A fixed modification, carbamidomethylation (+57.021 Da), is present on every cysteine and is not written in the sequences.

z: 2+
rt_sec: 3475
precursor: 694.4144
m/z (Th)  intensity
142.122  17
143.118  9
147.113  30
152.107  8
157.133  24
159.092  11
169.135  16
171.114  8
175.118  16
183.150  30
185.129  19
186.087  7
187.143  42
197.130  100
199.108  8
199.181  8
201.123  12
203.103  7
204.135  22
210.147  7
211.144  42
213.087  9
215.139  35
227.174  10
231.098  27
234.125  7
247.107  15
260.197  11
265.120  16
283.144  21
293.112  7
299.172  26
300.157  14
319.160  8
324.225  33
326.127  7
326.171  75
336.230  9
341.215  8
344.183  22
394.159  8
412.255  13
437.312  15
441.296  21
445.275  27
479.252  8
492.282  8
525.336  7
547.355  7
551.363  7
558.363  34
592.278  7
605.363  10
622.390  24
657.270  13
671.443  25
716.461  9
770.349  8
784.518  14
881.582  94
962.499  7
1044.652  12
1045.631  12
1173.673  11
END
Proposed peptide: LTEYPLIINAIK
ID confidence: confident, 99%
Not ruled out: none
Calculated monoisotopic mass: 1386.8123 Da
Matched intensity: 74%
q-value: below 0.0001
Protein match: Probable C-mannosyltransferase DPY19L2 (DPY19L2, Q6NUT2)
Residues: 178-189
Explained peaks:
147.113: y1+
157.133: internal AI-CO
183.150: internal PL-CO
185.129: internal AI
186.087: internal NA
187.143: a2+
197.130: b2-H2O+
199.181: internal LI-CO
203.103: internal TE-CO
211.144: internal PL
213.087: internal TE-H2O
215.139: b2+
227.174: internal LI
231.098: internal TE
260.197: y2+
265.120: internal EY-CO
293.112: internal EY
299.172: internal INA
324.225: internal PLI
326.171: b3-H2O+
336.230: y6++
344.183: b3+
394.159: internal TEY
412.255: internal IINA
437.312: internal PLII
441.296: y8++
445.275: y4+
558.363: y5+
622.390: internal PLIINA
671.443: y6+
784.518: y7+
881.582: y8+
1044.652: y9+
1173.673: y10+

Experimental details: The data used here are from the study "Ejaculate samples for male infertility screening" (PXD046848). Taxonomy: Homo sapiens. Conditions of this sample: material: whole ejaculate; clinical group: healthy normozoospermic fertile. Enzyme used for proteolysis: trypsin. Tandem mass spectra were obtained on Q Exactive HF.